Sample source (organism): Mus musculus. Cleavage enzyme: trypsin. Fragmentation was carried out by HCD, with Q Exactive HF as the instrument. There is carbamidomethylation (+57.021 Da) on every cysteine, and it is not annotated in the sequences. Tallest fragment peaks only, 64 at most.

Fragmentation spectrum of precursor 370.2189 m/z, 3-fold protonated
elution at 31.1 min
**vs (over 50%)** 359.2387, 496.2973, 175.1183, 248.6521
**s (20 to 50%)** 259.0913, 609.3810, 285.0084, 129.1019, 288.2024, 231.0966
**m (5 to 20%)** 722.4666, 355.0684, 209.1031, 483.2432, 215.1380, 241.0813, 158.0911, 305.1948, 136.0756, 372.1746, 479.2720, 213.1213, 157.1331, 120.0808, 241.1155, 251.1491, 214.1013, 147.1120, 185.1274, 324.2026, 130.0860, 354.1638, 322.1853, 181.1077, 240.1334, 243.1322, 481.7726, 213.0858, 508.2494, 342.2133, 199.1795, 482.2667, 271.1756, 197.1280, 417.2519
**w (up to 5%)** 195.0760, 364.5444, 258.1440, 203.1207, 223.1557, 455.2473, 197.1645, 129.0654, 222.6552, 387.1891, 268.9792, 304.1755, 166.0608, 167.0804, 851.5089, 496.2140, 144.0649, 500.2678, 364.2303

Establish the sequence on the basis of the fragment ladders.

The precursor's neutral mass is 1107.635 Da, given m/z 370.2189 and charge 3+.

y ladder, read from the C-terminal end, beginning with water plus a proton (19.018):
y1 175.1183: +156.1005 = R
y2 288.2024: +113.0841 = L/I
y3 359.2387: +71.0363 = A
y4 496.2973: +137.0586 = H
y5 609.3810: +113.0837 = L/I
y6 722.4666: +113.0856 = L/I
y7 851.5089: +129.0423 = E
Spacing between the final y ion and MH+: 257.13 = possibly A + W, or E + K, or R + T

From a start of one proton (1.007), the b ions read from the N-terminal end:
b2 258.1440: +257.1367 = possibly E + K, or R + T
b3 387.1891: +129.0451 = E
b4 500.2678: +113.0787 = L/I

The steps fix <257.1367>ELLHALR, where a mass stands for residues that they leave open. L stands for leucine or isoleucine, which have the same mass.

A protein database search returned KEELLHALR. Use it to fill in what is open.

- KE: calculated 257.138, observed 257.1367
Its calculated mass is 1107.640 Da, and the precursor gives 1107.635.

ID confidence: 99%
Labelled peaks: 359.2387 -> y3, 496.2973 -> y4, 175.1183 -> y1, 248.6521 -> y4^2, 259.0913 -> EE internal, 609.3810 -> y5, 288.2024 -> y2, 231.0966 -> EE-28 internal, 722.4666 -> y6, 209.1031 -> HA internal, 483.2432 -> b4-17, 215.1380 -> EL-28 internal, 241.0813 -> EE-18 internal, 158.0911 -> y1-17, 305.1948 -> y5^2, 372.1746 -> EEL internal, 479.2720 -> y4-17, 157.1331 -> AL-28 internal, 241.1155 -> b2-17, 251.1491 -> LH internal, 185.1274 -> AL internal, 354.1638 -> EEL-18 internal, 322.1853 -> LHA internal, 181.1077 -> HA-28 internal, 240.1334 -> b2-18, 243.1322 -> EL internal, 481.7726 -> y8-18^2, 342.2133 -> y3-17, 271.1756 -> y2-17, 417.2519 -> y7-18^2, 364.5444 -> prec-17^3, 258.1440 -> b2, 223.1557 -> LH-28 internal, 387.1891 -> b3, 851.5089 -> y7, 500.2678 -> b4, 364.2303 -> LLH internal